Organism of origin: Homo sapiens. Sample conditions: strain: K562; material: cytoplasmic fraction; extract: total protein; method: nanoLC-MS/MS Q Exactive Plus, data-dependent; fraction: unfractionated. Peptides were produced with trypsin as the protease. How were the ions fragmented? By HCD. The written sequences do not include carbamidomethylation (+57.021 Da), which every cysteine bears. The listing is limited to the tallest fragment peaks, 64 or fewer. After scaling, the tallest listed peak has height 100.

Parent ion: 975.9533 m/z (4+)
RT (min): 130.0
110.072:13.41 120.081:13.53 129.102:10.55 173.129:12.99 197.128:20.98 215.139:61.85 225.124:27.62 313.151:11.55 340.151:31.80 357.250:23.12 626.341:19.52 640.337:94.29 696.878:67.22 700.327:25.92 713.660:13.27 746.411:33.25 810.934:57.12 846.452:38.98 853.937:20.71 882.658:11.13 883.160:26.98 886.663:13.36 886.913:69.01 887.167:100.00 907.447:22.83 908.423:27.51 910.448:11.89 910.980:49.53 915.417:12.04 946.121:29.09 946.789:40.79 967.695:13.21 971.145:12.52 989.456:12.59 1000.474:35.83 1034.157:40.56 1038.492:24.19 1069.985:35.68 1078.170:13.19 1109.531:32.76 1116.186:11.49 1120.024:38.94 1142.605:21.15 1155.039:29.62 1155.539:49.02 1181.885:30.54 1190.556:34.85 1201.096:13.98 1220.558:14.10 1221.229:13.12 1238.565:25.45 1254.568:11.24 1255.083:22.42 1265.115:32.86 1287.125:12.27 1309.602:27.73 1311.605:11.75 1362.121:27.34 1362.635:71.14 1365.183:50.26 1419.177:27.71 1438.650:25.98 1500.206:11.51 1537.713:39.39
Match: ELDPTNMTYITNQAAVYFEKGDYNKCRELCEK (confidence 90%)
Elemental formula: C168H258N44O57S3
Error: +0.9 ppm
Intensity explained: 31%
Organism: Homo sapiens
Order not shown by the fragments: E1-L2, P4-M7, N12-Q13, A15-V16, Y17-D22, Y23-K32
Assigned peaks: 700.327: y10++ | 1069.985: y16++ | 713.660: y16+++ | 1155.039: y18++ +AV | 1190.556: y19++ +A | 1311.605: y21++ +NQ | 1362.121: y22++ +T | 908.423: y22+++ | 946.121: y23+++ +I | 1500.206: y24++ +Y | 1000.474: y24+++ | 1034.157: y25+++ +T | 1181.885: y29+++ | 886.663: y29++++ | 915.417: y30++++ +D | 129.102: y1-H2O+ | 225.124: b2-H2O+ | 340.151: b3-H2O+ | 215.139: a2+ | 313.151: internal-PTN | 120.081: Imm-F | 1155.539: y18++ isotope